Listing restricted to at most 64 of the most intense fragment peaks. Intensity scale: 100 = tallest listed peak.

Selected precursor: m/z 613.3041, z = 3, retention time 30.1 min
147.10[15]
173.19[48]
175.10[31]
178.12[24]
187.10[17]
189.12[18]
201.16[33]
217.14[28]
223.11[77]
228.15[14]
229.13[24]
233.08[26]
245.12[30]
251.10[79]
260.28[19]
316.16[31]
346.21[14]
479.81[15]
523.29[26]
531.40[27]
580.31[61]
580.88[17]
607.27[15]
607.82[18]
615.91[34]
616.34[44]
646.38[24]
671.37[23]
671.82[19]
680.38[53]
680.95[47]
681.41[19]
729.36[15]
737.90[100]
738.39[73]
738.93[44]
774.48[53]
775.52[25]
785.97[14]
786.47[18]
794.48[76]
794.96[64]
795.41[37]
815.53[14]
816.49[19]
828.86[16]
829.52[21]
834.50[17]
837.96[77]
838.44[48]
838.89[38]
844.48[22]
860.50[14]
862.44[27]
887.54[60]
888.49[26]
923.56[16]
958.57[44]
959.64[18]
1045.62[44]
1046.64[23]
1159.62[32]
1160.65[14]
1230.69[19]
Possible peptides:
* YSLDEANSALQDLKDR [0.99]
Calculated mass: 1836.8854 Da
Precursor mass error: +2.8 ppm
Bond coverage: 13 of 15
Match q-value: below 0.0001
Observed mass: 1836.890 Da
Order not fixed by the main ion series: L13-D15
Annotated peaks:
ion	m/z
y13(2+)	737.90
b2	251.10
a2	223.11
y15(2+)	837.96
y14(2+)	794.48
y10(2+)	580.31
y7	887.54
y6	774.48
y12(2+)	680.38
y8	958.57
y9	1045.62
y11(2+)	615.91
y10	1159.62
y1	175.10
b8-H2O	862.44
y4	531.40
b2-H2O	233.08
y7 M+1	888.49
y9(2+)	523.29
y6 M+1	775.52
y5	646.38
y12-H2O(2+)	671.37
y9 M+1	1046.64
y11	1230.69
y8 M+1	959.64
y8(2+)	479.81
b3-H2O	346.21
y10 M+1	1160.65

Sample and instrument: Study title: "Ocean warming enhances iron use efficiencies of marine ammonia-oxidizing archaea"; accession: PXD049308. The material is from Nitrosopumilus maritimus SCM1. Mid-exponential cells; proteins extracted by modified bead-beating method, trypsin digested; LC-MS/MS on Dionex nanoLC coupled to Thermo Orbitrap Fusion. Experimental condition: strain: SCM1; material: whole cells; medium: trace metal clean medium with 1 mM ammonia. Digest: trypsin. Measurements were performed with Orbitrap Fusion as the instrument. Fragment m/z values are accurate only to about 0.5.